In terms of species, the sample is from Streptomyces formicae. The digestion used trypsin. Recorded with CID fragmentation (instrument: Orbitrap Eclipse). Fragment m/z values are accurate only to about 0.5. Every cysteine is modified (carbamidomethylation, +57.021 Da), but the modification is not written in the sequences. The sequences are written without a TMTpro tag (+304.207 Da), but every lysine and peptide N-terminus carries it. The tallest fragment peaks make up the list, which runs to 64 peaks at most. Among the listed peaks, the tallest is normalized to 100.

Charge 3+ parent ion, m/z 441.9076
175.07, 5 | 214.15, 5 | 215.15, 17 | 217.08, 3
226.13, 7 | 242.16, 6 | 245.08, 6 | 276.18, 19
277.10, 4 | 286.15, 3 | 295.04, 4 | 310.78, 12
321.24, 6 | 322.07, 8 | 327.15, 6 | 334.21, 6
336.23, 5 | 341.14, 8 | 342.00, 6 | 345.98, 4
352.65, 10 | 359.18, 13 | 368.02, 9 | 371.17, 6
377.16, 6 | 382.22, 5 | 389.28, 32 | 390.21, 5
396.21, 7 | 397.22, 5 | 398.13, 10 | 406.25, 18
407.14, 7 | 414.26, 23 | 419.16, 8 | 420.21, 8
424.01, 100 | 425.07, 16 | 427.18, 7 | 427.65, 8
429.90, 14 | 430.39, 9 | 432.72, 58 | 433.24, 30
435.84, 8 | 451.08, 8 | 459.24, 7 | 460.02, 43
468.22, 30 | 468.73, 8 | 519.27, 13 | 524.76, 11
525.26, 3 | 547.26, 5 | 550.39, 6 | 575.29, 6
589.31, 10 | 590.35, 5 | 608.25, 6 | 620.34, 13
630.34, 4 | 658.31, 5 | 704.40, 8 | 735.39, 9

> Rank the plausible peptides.
DVTDEALTR (confidence 99%)

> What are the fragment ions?
175.07 = y1, 276.18 = y2, 389.28 = y3, 589.31 = y5, 704.40 = y6, 352.65 = y6²⁺, 519.27 = b2, 620.34 = b3, 310.78 = b3²⁺, 735.39 = b4, 432.72 = b5²⁺, 468.22 = b6²⁺, 524.76 = b7²⁺, 575.29 = b8²⁺, 359.18 = b4-H2O²⁺, 424.01 = b5-H2O²⁺, 435.84 = p-H2O³⁺, 390.21 = y3 13C

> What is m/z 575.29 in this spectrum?
What appears at m/z 575.29 is b8²⁺, namely the first 8 residues (DVTDEALT), charge 2+.

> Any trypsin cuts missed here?
None present.